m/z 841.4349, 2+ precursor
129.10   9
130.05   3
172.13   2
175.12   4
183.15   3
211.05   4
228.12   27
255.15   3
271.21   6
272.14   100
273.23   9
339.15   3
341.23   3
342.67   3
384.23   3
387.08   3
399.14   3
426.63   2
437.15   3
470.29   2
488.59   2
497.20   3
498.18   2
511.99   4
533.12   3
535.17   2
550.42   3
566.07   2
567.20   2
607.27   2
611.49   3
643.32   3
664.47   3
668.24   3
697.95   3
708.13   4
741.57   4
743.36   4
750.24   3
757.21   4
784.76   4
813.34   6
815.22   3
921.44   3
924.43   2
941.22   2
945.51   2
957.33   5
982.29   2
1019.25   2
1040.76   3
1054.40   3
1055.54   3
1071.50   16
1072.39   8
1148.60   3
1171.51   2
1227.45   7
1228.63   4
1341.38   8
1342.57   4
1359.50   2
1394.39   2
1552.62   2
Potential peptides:
1. ININGVNNSNGVVDPR | high
Chemical formula: C69H116N24O25
Mass error: +0.5 ppm
Backbone bonds with an ion: 8 of 15
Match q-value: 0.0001
Source protein: Ubiquitin-conjugating enzyme E2 variant 1 (ube2v1.S, A0A1L8ELD8)
Location: 127-142
Protein's organism: Xenopus laevis
Measured neutral mass: 1680.855 Da
Order taken from the database: I1-N2, G5-V6, N8-V13
Peaks accounted for: 175.12: y1, 272.14: y2, 387.08: y3, 957.33: y9, 1071.50: y10, 1227.45: y12, 1341.38: y13, 228.12: b2, 341.23: b3, 255.15: y2-NH3, 567.20: y5-H2O, 1054.40: y10-NH3, 211.05: b2-NH3, 437.15: b4-H2O, 1072.39: y10 13C, 1228.63: y12 13C, 1342.57: y13 13C

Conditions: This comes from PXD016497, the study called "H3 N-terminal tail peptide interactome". Taxon: Xenopus laevis. Streptavidin beads carrying biotinylated H3.3 tail peptides incubated with interphase or mitotic egg extracts, washed, on-bead trypsin/LysC digestion, C18 StageTip desalting; RSLCnano nanoLC coupled to an Orbitrap Fusion Tribrid; Sequest HF search (Proteome Discoverer). Sample details: material: egg extract; extract: biotinylated H3.3 N-terminal tail peptide pull-down, streptavidin beads. Enzyme: trypsin. The method of fragmentation was HCD. Fragment masses are of low resolution, good to about 0.5 m/z.